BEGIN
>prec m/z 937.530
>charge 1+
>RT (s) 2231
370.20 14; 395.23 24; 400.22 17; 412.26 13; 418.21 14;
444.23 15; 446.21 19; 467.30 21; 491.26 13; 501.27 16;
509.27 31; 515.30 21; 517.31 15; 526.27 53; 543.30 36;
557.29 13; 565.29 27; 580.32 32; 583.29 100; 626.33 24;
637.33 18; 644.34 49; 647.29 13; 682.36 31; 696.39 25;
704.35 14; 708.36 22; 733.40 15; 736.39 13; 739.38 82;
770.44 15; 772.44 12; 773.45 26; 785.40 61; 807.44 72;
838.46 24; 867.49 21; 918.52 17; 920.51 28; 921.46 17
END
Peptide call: VVGVGMTKF
Reliability: 99%
Modifications: none
Formula: C43H72N10O11S
Backbone bonds with an ion: 8 of 8
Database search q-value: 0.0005
Measured neutral mass: 936.523 Da
Residues whose order the peaks leave open: none
Marked peaks: [(395.23, "y3"), (526.27, "y4"), (583.29, "y5"), (682.36, "y6"), (739.38, "y7"), (838.46, "y8"), (412.26, "b5"), (543.30, "b6"), (644.34, "b7"), (772.44, "b8"), (565.29, "y5-H2O"), (626.33, "b7-H2O"), (515.30, "a6"), (418.21, "int. GMTK")]

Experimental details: The origin of the sample is Homo sapiens. Recorded for this sample: material: pancreatic islets; clinical group: non-diabetic donor; treatment: none (untreated); extract: HLA class I-bound peptides (W6/32 immunoprecipitation). These peptides were analyzed without prior protease digestion. Mass spectrometer: timsTOF SCP.